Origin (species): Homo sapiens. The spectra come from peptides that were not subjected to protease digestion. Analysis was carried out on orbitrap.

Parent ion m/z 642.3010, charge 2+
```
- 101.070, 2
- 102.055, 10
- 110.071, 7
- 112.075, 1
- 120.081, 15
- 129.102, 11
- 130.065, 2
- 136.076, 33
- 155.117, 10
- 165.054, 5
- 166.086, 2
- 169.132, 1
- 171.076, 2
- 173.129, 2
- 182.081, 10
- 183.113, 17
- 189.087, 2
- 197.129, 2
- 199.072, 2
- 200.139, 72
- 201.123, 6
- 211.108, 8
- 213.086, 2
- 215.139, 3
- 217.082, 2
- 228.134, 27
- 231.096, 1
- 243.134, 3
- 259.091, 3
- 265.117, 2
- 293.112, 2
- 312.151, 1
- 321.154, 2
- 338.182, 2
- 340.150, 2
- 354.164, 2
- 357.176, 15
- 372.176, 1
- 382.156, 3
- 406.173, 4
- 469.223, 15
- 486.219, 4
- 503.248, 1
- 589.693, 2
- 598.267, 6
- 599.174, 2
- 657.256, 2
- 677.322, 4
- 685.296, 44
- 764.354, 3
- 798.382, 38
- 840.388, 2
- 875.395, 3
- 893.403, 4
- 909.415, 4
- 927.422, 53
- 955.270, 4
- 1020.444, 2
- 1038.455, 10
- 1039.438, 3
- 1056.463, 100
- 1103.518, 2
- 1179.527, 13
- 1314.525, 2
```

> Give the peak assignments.
102.055 [immonium E], 136.076 [immonium Y], 173.129 [LS-28 internal], 182.081 [y1], 183.113 [LS-18 internal], 189.087 [SE-28 internal], 199.072 [SE-18 internal], 200.139 [a2], 201.123 [LS internal], 211.108 [b2-17], 215.139 [LE-28 internal], 217.082 [SE internal], 228.134 [b2], 231.096 [EE-28 internal], 243.134 [LE internal], 259.091 [EE internal], 321.154 [y2-17], 338.182 [y2], 340.150 [b3-17], 354.164 [LEE-18 internal], 357.176 [b3], 372.176 [LEE internal], 469.223 [y3], 486.219 [b4], 598.267 [y4], 685.296 [y5], 798.382 [y6], 909.415 [y7-18], 927.422 [y7], 1038.455 [y8-18], 1039.438 [y8-17], 1056.463 [y8]

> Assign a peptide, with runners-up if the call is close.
{"NLEELSEMRY": "near certain, 99%"}

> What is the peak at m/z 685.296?
m/z 685.296 corresponds to y5, i.e. the last 5 residues (SEMRY), charge 1+.

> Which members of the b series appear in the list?
b2, b3 and b4.

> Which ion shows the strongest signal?
For m/z 1056.463, the assignment is y8: the last 8 residues (EELSEMRY), charge 1+.